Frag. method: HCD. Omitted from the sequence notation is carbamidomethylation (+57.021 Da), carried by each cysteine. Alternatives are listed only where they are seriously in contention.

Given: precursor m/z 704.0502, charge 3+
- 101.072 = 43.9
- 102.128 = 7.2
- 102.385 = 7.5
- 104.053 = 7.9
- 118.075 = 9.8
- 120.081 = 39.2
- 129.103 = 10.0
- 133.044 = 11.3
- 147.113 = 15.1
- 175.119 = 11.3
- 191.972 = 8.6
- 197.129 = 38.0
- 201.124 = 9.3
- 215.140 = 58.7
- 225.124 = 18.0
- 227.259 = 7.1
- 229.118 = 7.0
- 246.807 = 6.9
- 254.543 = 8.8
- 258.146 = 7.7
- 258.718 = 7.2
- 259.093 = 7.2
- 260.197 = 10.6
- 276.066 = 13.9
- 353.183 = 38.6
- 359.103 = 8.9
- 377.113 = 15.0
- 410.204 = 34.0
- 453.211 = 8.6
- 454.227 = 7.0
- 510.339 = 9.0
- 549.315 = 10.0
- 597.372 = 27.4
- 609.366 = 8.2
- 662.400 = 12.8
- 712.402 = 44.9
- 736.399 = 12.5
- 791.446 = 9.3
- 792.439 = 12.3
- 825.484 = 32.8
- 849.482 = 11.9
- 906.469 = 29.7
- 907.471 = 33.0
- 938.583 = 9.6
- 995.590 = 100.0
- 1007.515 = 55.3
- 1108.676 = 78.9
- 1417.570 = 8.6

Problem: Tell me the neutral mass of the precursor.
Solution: First m/z − 1.00728, then × 3: 2109.129 Da.

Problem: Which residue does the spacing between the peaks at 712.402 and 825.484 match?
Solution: The gap amounts to 113.082; the matching residue is leucine or isoleucine (L/I) at residue mass 113.084.

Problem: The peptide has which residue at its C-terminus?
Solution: K (lysine).

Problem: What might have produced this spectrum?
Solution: ELQGVCDTVLGLLDSHLIK
Est. probability: 99%

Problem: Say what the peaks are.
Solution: 101.072 [Imm-Q], 129.103 [y(1)-H2O], 133.044 [Imm-C(cam)], 147.113 [y(1)], 201.124 [TV internal], 215.140 [a(2)], 225.124 [b(2)-H2O], 229.118 [LD internal], 260.197 [y(2)], 276.066 [CD internal], 353.183 [b(3)-H2O], 359.103 [CDT-H2O internal], 377.113 [CDT internal], 410.204 [b(4)-H2O], 453.211 [LDSH internal], 510.339 [y(4)], 597.372 [y(5)], 712.402 [y(6)], 825.484 [y(7)], 995.590 [y(9)], 1108.676 [y(10)]

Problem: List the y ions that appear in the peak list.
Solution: y1, y2, y4, y5, y6, y7, y9 and y10.

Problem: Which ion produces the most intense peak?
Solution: m/z 995.590 is identified as y(9), representing the last 9 residues (GLLDSHLIK), charge 1+.